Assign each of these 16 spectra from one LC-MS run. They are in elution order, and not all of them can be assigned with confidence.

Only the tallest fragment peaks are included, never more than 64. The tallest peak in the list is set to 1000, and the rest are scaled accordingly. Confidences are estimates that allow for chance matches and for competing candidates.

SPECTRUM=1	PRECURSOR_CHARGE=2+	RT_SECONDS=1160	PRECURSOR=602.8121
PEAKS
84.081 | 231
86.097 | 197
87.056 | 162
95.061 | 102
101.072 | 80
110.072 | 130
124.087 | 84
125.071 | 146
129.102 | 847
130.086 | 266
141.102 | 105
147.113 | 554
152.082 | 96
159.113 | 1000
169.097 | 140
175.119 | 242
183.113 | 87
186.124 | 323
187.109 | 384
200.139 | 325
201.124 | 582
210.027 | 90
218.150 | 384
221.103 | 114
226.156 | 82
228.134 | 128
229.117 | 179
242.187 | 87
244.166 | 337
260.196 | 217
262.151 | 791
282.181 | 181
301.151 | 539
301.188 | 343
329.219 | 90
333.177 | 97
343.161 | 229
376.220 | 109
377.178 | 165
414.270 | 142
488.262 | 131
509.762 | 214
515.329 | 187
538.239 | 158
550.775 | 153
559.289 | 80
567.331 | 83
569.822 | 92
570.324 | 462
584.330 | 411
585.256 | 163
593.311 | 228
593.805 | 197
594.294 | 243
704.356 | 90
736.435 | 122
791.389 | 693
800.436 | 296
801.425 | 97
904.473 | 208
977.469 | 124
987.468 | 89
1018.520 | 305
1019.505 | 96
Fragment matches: Imm-K-NH3 at 84.081; Imm-L/I at 86.097; Imm-N at 87.056; y1-H2O at 129.102; y1-NH3 at 130.086; y1 at 147.113; a2 at 159.113; b2-H2O at 169.097; b2 at 187.109; y2-H2O at 200.139; y2-NH3 at 201.124; y2 at 218.150; int(NI) at 228.134; b3 at 301.151; y3 at 333.177; y9++ at 509.762; parent-H2O++ at 593.805; parent-NH3++ at 594.294; y6 at 704.356; y7 at 791.389; y8 at 904.473; b9 at 987.468; y9 at 1018.520
Best match: SVNISENKDAK [secure, 99%]
Mods: none; Intensity explained: 51%; Neutral mass: 1203.610 Da

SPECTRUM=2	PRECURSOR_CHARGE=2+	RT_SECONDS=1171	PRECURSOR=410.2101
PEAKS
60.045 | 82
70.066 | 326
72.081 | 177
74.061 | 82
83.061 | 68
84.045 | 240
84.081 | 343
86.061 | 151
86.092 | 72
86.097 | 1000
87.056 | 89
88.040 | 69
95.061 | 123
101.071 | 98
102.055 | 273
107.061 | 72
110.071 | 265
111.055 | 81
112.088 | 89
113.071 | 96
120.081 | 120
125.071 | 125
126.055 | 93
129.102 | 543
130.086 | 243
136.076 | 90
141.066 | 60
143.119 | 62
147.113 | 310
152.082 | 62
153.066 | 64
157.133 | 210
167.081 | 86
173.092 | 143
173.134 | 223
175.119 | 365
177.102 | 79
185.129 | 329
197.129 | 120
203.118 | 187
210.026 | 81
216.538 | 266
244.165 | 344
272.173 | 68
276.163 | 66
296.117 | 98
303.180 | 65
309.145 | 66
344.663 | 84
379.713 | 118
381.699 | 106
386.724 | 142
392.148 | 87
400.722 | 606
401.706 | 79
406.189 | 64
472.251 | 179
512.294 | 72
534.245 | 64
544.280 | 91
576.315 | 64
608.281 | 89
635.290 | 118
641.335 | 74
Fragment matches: Imm-T at 74.061; Imm-L/I at 86.097; Imm-R-NH3 at 112.088; a2 at 157.133; y1 at 175.119; b2 at 185.129; y6-H2O++ at 309.145; y7-H2O++ at 344.663; y3 at 406.189; y5 at 534.245; y6 at 635.290
Best match: LATGAAC(cam)R [probable, 95%]
Mods: carbamidomethylation on C7; Intensity explained: 24%; Neutral mass: 818.406 Da

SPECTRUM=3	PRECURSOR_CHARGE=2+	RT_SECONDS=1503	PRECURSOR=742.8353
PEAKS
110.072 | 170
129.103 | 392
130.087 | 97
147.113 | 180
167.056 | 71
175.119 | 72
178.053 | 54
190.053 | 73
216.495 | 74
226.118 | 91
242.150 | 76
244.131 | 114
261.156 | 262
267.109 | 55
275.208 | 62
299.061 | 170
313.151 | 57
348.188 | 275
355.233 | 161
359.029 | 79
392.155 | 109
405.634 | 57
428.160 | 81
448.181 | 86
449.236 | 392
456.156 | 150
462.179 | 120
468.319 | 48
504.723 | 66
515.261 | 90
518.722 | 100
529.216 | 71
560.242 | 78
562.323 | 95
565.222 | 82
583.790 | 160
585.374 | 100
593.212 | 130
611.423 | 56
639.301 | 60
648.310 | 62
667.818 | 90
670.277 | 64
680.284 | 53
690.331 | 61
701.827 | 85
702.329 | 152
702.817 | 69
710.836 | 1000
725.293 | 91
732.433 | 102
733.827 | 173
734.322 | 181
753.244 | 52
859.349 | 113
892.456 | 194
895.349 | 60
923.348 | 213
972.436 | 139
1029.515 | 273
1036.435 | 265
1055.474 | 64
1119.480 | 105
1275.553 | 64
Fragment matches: Imm-H at 110.072; y1-H2O at 129.103; y1-NH3 at 130.087; y1 at 147.113; b1 at 190.053; y2-NH3 at 244.131; y2 at 261.156; int(EH) at 267.109; y3 at 348.188; b3-CH4SO at 392.155; b6++ at 405.634; a3 at 428.160; y4 at 449.236; b3 at 456.156; b7++ at 462.179; y9++ at 515.261; b8++ at 518.722; b4-CH4SO at 529.216; b9-H2O++ at 560.242; y5 at 562.323; a4 at 565.222; y10++ at 583.790; b4 at 593.212; y11-H2O++ at 639.301; y11++ at 648.310; parent-CH4SO++ at 710.836; y7 at 732.433; parent-H2O++ at 733.827; parent-NH3++ at 734.322; b5 at 753.244; b7-CH4SO at 859.349; y8 at 892.456; b7 at 923.348; b8-CH4SO at 972.436; y9 at 1029.515; b8 at 1036.435; b9-H2O at 1119.480
Best match: (ac)-M(ox)EHHC(cam)GLITSNK [secure, 99%]
Mods: acetylation on the N-terminus, oxidation on M1 and carbamidomethylation on C5; Intensity explained: 74%; Neutral mass: 1483.656 Da

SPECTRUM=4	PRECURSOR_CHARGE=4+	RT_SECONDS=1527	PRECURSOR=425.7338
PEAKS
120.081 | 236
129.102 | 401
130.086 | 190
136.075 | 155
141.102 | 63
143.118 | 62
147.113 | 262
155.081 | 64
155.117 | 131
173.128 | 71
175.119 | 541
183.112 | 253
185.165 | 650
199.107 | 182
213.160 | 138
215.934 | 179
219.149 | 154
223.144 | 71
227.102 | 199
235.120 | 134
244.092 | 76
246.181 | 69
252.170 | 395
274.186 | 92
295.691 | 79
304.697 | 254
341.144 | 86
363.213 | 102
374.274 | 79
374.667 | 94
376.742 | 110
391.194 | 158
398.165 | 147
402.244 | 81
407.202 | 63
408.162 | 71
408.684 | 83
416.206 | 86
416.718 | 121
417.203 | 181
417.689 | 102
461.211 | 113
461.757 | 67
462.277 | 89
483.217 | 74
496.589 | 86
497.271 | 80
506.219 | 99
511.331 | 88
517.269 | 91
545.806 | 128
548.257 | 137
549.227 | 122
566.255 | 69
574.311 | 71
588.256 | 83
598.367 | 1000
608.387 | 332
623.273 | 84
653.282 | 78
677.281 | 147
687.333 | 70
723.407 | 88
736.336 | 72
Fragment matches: y1-H2O at 129.102; y1-NH3 at 130.086; y1 at 147.113; a2 at 185.165; b2 at 213.160; y2 at 246.181; y5++ at 304.697; int(PEN) at 341.144; int(PHK) at 363.213; y3 at 374.274; int(PENG) at 398.165; y8++ at 461.757; int(PHKV) at 462.277; int(PAAQD) at 483.217; y14+++ at 496.589; y9++ at 497.271; y4 at 511.331; y10++ at 545.806; int(PENGPA) at 566.255; y11++ at 574.311; y5 at 608.387; y13-NH3++ at 687.333; y6 at 723.407
Best match: VIPENGPAAQDPHKVK [secure, 99%]
Mods: none; Intensity explained: 36%; Neutral mass: 1698.906 Da

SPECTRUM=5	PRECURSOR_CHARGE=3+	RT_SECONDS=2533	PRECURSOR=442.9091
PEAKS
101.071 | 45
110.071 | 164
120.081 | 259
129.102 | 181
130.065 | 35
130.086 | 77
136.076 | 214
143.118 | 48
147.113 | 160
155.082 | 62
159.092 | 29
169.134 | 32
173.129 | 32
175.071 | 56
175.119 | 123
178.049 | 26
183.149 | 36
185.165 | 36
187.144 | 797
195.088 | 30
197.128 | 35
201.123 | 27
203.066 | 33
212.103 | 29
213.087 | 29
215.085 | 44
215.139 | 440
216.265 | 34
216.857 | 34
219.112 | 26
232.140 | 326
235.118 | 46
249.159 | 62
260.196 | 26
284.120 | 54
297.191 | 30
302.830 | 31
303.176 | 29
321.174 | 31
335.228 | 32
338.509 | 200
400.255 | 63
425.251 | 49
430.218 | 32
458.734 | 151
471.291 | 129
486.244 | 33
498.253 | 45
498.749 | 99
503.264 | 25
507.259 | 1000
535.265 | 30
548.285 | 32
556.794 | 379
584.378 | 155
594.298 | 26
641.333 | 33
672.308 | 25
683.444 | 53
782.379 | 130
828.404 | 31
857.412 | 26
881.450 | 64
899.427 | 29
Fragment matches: int(PG) at 155.082; y1 at 175.119; a2 at 187.144; b2-H2O at 197.128; int(PGG) at 212.103; b2 at 215.139; y2 at 232.140; y10+++ at 338.509; y8++ at 430.218; y9++ at 458.734; y4-NH3 at 486.244; y10-H2O++ at 498.253; y10-NH3++ at 498.749; y4 at 503.264; y10++ at 507.259; y11++ at 556.794; y6-NH3 at 672.308; y9-NH3 at 899.427
Best match: TIVPGGLADRDGR [secure, 99%]
Mods: none; Intensity explained: 57%; Neutral mass: 1325.705 Da
Looks chimeric with: DSVIAGPVK [z=2] - y1 at 147.113; b2 at 203.066; y4 at 400.255; y5 at 471.291; y6 at 584.378; y7 at 683.444

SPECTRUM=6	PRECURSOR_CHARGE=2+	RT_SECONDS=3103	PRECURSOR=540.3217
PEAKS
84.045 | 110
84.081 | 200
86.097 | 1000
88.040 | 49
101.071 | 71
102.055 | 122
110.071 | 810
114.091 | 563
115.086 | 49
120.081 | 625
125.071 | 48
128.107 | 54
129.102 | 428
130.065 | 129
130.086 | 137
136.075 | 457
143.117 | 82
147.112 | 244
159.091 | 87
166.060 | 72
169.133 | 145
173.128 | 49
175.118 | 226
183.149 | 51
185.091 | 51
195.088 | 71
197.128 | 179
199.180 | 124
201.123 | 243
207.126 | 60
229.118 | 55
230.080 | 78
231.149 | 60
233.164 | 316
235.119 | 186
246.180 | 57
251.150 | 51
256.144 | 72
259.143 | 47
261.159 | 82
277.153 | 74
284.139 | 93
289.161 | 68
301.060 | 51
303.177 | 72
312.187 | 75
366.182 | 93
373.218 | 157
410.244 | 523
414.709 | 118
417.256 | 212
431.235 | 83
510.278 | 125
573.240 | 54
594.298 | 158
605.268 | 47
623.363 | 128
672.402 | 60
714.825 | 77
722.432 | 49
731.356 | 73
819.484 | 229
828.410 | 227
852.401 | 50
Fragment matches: Imm-L/I at 86.097; Imm-H at 110.071; Imm-F at 120.081; int(PV-CO) at 169.133; y1 at 175.118; int(PV) at 197.128; a2 at 233.164; int(HP) at 235.119; int(LH) at 251.150; y2-NH3 at 259.143; b2 at 261.159; y5-H2O++ at 303.177; y5++ at 312.187; y3 at 373.218; y7++ at 410.244; y4 at 510.278; y5 at 623.363; y6 at 722.432; y7 at 819.484
Best match: LFPVLHPTR [secure, 99%]
Mods: none; Intensity explained: 48%; Neutral mass: 1078.629 Da

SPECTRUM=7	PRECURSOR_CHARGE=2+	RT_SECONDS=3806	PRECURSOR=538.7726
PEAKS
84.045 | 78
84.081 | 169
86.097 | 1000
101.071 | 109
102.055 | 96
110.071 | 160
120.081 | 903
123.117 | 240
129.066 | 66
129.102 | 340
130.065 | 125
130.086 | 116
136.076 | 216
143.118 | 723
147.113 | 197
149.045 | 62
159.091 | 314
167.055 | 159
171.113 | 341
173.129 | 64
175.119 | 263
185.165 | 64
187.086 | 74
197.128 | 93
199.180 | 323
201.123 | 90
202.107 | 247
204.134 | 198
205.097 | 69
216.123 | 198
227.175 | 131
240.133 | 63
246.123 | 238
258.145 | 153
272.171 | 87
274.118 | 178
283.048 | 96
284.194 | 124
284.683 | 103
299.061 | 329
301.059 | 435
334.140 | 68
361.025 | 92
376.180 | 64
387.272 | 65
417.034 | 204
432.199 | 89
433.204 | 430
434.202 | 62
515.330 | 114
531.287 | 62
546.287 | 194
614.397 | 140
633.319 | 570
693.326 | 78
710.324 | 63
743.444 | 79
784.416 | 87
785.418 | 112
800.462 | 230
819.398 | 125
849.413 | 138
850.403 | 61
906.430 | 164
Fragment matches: Imm-K-NH3 at 84.081; Imm-L/I at 86.097; y1-H2O at 129.102; y1-NH3 at 130.086; a2 at 143.118; y1 at 147.113; Imm-W at 159.091; b2 at 171.113; y2 at 204.134; b3-H2O at 240.133; b3 at 258.145; y4 at 376.180; y5 at 433.204; y6 at 546.287; y7 at 633.319; y8 at 819.398; y9 at 906.430
Best match: GLSWSIGGDGK [secure, 99%]
Mods: none; Intensity explained: 42%; Neutral mass: 1075.531 Da

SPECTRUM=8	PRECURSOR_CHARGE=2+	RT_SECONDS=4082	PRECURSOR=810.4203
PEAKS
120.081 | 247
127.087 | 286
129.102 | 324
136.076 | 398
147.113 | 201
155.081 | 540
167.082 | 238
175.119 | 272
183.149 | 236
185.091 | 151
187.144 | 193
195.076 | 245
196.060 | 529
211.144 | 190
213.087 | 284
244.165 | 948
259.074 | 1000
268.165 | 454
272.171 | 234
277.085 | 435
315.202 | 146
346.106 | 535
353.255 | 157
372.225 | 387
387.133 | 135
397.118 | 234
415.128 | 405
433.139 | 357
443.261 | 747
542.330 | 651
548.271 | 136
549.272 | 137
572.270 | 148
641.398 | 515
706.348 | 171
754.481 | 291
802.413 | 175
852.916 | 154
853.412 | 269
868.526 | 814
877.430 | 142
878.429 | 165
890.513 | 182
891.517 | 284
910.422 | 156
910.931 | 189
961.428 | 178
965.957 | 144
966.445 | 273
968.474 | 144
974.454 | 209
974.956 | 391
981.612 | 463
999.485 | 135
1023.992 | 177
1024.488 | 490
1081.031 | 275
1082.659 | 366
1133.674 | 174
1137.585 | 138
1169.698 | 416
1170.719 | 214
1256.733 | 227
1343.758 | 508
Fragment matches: y1-H2O at 129.102; y1 at 147.113; b2-CH4SO at 213.087; y2 at 244.165; b2-H2O at 259.074; b2 at 277.085; y3 at 315.202; b3-H2O at 346.106; y4 at 372.225; b4-H2O at 433.139; y5 at 443.261; y6 at 542.330; y7 at 641.398; y8 at 754.481; y9 at 868.526; b9-H2O at 961.428; y10 at 981.612; y11 at 1082.659; y12 at 1169.698; y13 at 1256.733; y14 at 1343.758
Best match: EM(ox)SSSTLNLVVAGAPK [secure, 99%]
Mods: oxidation on M2; Intensity explained: 49%; Neutral mass: 1618.826 Da

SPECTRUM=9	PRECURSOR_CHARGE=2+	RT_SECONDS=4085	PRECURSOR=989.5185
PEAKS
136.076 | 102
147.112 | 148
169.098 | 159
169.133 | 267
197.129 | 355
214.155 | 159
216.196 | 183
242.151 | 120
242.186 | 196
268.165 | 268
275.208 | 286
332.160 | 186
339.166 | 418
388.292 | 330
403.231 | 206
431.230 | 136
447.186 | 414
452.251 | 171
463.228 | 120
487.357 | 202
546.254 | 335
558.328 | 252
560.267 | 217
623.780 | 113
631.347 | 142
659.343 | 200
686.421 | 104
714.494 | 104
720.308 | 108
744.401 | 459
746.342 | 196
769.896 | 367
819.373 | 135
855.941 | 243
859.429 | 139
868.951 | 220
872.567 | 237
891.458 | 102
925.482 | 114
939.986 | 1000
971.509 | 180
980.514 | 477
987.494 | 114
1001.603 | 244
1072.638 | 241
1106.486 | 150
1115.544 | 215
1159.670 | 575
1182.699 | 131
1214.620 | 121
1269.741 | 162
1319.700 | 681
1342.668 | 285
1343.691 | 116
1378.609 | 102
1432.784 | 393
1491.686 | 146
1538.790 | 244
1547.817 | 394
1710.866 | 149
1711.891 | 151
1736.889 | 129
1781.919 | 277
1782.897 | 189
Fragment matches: Imm-Y at 136.076; y1 at 147.112; int(PA) at 169.098; a2 at 169.133; b2 at 197.129; int(LK) at 242.186; b3 at 268.165; y2 at 275.208; int(PAY) at 332.160; y3 at 388.292; a4 at 403.231; b4 at 431.230; int(PAYD) at 447.186; y4 at 487.357; b5 at 546.254; a6 at 631.347; b6 at 659.343; y6 at 714.494; int(PAYDLC(cam)) at 720.308; b7 at 819.373; y15++ at 855.941; y8 at 872.567; y16++ at 891.458; y17++ at 939.986; parent-H2O++ at 980.514; y9 at 1001.603; y10 at 1072.638; b10 at 1106.486; y11 at 1159.670; y12 at 1319.700; b13 at 1378.609; y13 at 1432.784; b14 at 1491.686; y14 at 1547.817; y15 at 1710.866; y16 at 1781.919
Best match: VPAYDLC(cam)SAESANLVLKK [secure, 99%]
Mods: carbamidomethylation on C7; Intensity explained: 64%; Neutral mass: 1977.022 Da

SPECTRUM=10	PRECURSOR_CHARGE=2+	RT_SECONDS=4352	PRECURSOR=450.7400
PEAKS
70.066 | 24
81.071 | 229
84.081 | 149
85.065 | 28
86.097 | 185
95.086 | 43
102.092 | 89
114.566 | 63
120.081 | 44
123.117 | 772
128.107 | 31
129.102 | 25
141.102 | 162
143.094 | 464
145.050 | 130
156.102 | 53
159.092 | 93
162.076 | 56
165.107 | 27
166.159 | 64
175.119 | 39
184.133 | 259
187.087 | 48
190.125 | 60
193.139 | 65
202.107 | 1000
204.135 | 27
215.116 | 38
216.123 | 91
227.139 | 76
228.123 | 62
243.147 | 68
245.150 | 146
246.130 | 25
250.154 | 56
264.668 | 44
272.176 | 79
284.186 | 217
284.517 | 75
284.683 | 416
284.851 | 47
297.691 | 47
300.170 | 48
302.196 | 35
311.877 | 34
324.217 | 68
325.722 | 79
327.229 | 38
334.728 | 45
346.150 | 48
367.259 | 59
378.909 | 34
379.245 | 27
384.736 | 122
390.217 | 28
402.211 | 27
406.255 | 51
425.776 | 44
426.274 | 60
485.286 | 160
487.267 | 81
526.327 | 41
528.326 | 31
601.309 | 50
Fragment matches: Imm-P at 70.066; Imm-K-NH3 at 84.081; Imm-L/I at 86.097; y1-H2O at 129.102; Imm-W at 159.092; y2 at 204.135; a2 at 272.176; b2 at 300.170; y3 at 390.217; y4 at 487.267; y5 at 601.309
Best match: LWNPWGK [probable, 90%]
Mods: none; Intensity explained: 11%; Neutral mass: 899.465 Da

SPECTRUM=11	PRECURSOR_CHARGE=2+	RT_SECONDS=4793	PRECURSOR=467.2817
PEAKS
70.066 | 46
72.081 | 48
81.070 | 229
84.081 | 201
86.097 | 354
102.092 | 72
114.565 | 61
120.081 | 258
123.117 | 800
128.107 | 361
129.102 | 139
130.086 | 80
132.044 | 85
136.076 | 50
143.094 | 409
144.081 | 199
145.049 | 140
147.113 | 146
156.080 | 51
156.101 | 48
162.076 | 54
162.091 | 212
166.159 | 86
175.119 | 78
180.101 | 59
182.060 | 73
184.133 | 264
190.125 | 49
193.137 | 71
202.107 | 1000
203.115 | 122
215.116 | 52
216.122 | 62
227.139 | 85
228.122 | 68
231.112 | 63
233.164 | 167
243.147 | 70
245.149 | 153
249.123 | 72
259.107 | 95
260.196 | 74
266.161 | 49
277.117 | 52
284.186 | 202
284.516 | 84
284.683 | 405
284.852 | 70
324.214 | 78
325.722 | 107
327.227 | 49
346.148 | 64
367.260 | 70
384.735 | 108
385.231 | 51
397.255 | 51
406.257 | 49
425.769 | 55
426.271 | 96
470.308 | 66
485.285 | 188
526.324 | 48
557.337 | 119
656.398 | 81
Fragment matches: Imm-V at 72.081; Imm-K-NH3 at 84.081; Imm-L/I at 86.097; Imm-F at 120.081; y1-H2O at 129.102; y1-NH3 at 130.086; y1 at 147.113; a2 at 233.164; b2-H2O at 243.147
Best match: LFQWIVK [uncertain, 60%]
Neutral mass: 932.549 Da

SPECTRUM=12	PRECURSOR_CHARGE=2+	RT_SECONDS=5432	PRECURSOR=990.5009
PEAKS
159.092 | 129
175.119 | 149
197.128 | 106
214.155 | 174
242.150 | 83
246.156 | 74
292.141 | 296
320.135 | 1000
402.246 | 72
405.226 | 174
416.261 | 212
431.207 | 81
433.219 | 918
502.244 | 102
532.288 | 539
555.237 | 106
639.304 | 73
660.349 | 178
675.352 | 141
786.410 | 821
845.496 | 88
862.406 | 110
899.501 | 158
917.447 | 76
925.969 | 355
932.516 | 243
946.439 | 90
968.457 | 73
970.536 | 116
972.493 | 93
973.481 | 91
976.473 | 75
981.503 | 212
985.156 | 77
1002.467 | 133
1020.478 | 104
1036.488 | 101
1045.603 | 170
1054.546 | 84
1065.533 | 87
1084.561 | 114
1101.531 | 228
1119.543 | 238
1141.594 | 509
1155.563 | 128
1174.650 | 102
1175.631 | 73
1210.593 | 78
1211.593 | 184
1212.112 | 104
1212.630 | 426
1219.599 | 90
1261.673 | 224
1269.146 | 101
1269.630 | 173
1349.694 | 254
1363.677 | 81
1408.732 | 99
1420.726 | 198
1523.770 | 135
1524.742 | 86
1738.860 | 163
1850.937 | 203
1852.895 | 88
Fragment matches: y1 at 175.119; a2 at 214.155; b2 at 242.150; y2 at 246.156; y4 at 402.246; b5-NH3 at 555.237; y9 at 932.516; parent-H2O++ at 981.503; y10 at 1045.603; y11 at 1174.650; y12 at 1261.673; y13 at 1408.732; y14 at 1523.770; y16 at 1738.860
Best match: QISQDFSELSTQLTGVAR [secure, 99%]
Mods: none; Intensity explained: 17%; Neutral mass: 1978.987 Da

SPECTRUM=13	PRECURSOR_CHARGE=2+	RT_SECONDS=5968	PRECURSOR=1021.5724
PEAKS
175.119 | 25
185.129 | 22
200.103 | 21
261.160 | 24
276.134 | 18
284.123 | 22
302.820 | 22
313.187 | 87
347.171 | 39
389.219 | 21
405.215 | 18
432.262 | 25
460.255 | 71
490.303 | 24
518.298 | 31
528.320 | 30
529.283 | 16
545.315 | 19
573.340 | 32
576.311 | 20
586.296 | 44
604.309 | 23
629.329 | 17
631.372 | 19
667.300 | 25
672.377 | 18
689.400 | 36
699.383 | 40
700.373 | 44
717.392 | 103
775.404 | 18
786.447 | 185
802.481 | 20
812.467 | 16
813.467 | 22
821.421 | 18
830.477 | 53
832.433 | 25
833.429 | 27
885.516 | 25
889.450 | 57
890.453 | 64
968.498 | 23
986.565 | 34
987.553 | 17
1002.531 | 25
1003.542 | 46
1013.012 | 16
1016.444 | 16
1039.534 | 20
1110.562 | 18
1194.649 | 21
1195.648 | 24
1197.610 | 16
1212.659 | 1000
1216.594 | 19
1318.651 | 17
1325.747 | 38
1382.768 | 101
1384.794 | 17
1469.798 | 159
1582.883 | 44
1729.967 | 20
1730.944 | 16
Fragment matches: y1 at 175.119; b2 at 185.129; int(AQ) at 200.103; int(FL) at 261.160; int(QF) at 276.134; b3 at 313.187; int(AQF) at 347.171; int(QFL) at 389.219; int(FLSG) at 405.215; a4 at 432.262; b4 at 460.255; b5 at 573.340; y5 at 576.311; y6 at 689.400; b7-H2O at 699.383; b7-NH3 at 700.373; b7 at 717.392; y7 at 786.447; a8 at 802.481; b8-H2O at 812.467; b8 at 830.477; y8 at 885.516; y9 at 986.565; y11-H2O at 1194.649; y11-H2O iso1 at 1195.648; y11 at 1212.659; y12 at 1325.747; y13 at 1382.768; y14 at 1469.798; y15 at 1582.883
Best match: IAQFLSGIPETVPLSTVNR [secure, 99%]
Mods: none; Intensity explained: 74%; Neutral mass: 2041.130 Da

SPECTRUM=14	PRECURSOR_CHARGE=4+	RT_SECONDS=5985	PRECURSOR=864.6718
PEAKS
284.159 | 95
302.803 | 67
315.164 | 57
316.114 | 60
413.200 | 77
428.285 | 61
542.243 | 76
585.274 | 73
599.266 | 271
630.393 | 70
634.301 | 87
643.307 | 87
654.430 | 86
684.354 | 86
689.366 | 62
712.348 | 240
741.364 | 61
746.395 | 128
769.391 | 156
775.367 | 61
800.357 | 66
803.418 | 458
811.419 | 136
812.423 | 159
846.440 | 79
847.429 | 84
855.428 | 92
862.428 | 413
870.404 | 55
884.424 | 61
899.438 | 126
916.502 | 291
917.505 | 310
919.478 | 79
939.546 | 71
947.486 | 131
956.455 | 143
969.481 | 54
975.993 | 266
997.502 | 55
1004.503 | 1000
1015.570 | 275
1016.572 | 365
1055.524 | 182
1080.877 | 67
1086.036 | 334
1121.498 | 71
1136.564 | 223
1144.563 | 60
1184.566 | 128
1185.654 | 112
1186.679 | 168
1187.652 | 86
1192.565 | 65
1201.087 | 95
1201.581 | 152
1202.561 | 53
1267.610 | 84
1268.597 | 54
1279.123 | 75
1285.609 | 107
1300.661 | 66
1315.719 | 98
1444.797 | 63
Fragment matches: b3 at 315.164; y6 at 630.393; b12-H2O++ at 634.301; b12++ at 643.307; y13++ at 769.391; b7 at 800.357; y14++ at 862.428; b8 at 899.438; y16++ at 947.486; b9 at 956.455; y17++ at 975.993; y18++ at 1004.503; b10 at 1055.524; y29+++ at 1080.877; y19++ at 1086.036; y20++ at 1136.564; b11 at 1184.566; y21-NH3++ at 1192.565; y21++ at 1201.087; y21++ iso1 at 1201.581; b12-H2O at 1267.610; b12-NH3 at 1268.597; y23++ at 1279.123; b12 at 1285.609
Best match: SQVGYHQVGVETYGGGIWSTWFDRDLTLAGR [probable, 90%]
Mods: none; Intensity explained: 46%; Neutral mass: 3454.658 Da

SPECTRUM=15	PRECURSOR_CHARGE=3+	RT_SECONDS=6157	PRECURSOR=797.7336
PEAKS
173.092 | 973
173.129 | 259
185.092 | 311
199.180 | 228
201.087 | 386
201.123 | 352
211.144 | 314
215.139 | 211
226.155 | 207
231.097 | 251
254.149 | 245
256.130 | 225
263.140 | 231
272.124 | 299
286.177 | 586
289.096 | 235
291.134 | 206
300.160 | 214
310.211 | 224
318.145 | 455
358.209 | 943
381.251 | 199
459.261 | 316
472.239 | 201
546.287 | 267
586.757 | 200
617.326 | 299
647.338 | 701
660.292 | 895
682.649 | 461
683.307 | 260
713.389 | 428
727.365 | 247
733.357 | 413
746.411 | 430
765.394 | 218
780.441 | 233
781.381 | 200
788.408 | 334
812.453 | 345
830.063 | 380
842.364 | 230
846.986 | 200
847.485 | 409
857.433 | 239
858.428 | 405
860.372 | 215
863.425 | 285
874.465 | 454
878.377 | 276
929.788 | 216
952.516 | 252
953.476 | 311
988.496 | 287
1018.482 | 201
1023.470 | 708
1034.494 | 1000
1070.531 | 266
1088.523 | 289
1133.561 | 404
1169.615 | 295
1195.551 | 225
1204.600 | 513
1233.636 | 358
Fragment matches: int(PLV) at 310.211; y3 at 358.209; int(PLVA) at 381.251; y4 at 459.261; y5 at 546.287; y6 at 647.338; y7 at 746.411; y8-NH3 at 857.433; b8-H2O at 860.372; y8 at 874.465; y9 at 1034.494; b10 at 1088.523; y10 at 1133.561; y11 at 1204.600
Best match: SSSTSWELPLVAVC(cam)QVTSTPNK [secure, 99%]
Mods: carbamidomethylation on C14; Intensity explained: 28%; Neutral mass: 2390.179 Da

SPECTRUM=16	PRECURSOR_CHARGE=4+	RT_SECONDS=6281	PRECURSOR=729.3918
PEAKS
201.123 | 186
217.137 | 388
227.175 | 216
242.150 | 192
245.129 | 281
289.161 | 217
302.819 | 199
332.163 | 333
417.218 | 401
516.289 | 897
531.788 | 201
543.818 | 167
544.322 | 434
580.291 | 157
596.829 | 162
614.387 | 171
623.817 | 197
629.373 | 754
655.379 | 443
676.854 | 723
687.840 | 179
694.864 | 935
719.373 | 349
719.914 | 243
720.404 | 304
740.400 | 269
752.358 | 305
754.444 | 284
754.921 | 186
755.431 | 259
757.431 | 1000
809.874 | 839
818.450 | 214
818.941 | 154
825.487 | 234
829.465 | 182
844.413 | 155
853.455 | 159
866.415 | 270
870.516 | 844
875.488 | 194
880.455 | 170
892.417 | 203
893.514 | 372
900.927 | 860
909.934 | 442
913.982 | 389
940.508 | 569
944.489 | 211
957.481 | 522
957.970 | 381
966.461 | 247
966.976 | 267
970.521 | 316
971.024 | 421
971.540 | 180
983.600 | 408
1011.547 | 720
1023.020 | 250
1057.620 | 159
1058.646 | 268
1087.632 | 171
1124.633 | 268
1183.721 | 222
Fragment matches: int(IS) at 201.123; int(LL) at 227.175; int(IQ) at 242.150; y2 at 289.161; y3 at 417.218; y4 at 516.289; b10++ at 580.291; b11++ at 623.817; y5 at 629.373; b12++ at 687.840; y6-NH3 at 740.400; b13++ at 752.358; y6 at 757.431; b14++ at 809.874; b7 at 829.465; b15++ at 866.415; y7 at 870.516; b16-H2O++ at 900.927; b16++ at 909.934; b8 at 944.489; b17-H2O++ at 957.481; b17-NH3++ at 957.970; b17++ at 966.461; y8 at 983.600; b18++ at 1023.020; y10 at 1183.721
Best match: HIQHTLVDSQSQEDISLLLQLVQNR [secure, 99%]
Mods: none; Intensity explained: 48%; Neutral mass: 2913.538 Da

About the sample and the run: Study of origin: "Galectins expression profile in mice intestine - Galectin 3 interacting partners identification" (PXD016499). The sample was prepared from Mus musculus. The sample: strain: C57BL/6; material: jejunum enterocytes. Digestion was done with trypsin. Ions fragmented via HCD.